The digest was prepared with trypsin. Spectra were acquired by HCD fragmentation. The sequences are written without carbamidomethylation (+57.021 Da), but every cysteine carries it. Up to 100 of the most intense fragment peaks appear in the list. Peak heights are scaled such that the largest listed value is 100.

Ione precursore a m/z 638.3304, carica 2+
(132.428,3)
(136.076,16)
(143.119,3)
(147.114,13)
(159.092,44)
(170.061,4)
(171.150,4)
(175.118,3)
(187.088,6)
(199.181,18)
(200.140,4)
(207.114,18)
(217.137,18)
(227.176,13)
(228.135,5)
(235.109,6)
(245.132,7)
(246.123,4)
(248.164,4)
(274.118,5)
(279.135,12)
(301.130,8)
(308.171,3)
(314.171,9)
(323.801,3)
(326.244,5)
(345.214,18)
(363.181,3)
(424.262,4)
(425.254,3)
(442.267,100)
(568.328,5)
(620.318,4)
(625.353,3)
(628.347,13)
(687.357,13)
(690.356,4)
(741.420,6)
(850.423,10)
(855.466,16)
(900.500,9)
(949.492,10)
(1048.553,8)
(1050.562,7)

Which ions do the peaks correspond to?
147.114 [y1], 159.092 [imm. W], 200.140 [internal NL-28], 207.114 [a2], 228.135 [internal NL], 235.109 [b2], 246.123 [internal SW-28], 248.164 [y2], 274.118 [internal SW], 301.130 [internal WN], 345.214 [y3], 424.262 [y4-18], 442.267 [y4], 628.347 [y5], 741.420 [y6], 855.466 [y7]

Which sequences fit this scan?
FSWNLWPPTK, near certain, 99%

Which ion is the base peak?
Ion: y4. m/z: 442.267. Corresponds to the last 4 residues (PPTK), charge 1+.

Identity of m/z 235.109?
The signal at m/z 235.109 corresponds to b2, namely the first 2 residues (FS), charge 1+.

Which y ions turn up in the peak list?
y1, y2, y3, y4, y5, y6 and y7.